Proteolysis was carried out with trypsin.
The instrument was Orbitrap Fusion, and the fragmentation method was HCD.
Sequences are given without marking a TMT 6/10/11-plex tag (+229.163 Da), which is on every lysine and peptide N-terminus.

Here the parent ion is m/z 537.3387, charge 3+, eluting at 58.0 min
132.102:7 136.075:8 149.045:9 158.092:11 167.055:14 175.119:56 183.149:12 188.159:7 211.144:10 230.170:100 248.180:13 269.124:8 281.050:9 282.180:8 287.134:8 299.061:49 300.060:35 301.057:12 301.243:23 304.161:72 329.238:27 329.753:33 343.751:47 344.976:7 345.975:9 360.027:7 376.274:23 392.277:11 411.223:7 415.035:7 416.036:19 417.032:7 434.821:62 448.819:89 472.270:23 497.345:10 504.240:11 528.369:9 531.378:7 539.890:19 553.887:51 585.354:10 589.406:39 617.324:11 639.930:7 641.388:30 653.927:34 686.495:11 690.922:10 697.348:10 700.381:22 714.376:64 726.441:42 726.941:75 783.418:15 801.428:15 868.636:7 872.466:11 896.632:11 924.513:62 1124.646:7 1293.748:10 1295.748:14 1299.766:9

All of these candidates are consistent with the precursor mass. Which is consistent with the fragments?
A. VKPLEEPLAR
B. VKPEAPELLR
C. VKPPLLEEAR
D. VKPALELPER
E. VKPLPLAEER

E, VKPLPLAEER. Count of matched b and y ions: 10 for A, 7 for B, 11 for C, 9 for D and 17 for E.

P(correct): 99%
Fragment assignments: y1 at 175.119 | y2 at 304.161 | y4 at 504.240 | y5 at 617.324 | y6 at 714.376 | y8 at 924.513 | y9++ at 641.388 | b1 at 329.238 | b2 at 686.495 | b2++ at 343.751 | b3++ at 392.277 | b4 at 896.632 | b4++ at 448.819 | b5++ at 497.345 | b6++ at 553.887 | b7++ at 589.406 | b8++ at 653.927 | y1-NH3 at 158.092 | y2-NH3 at 287.134 | y6-NH3 at 697.348 | a1 at 301.243 | a4 at 868.636 | int PL-CO at 183.149 | int PL at 211.144 | int PLA at 282.180 | int PLAE at 411.223 | tag ion at 230.170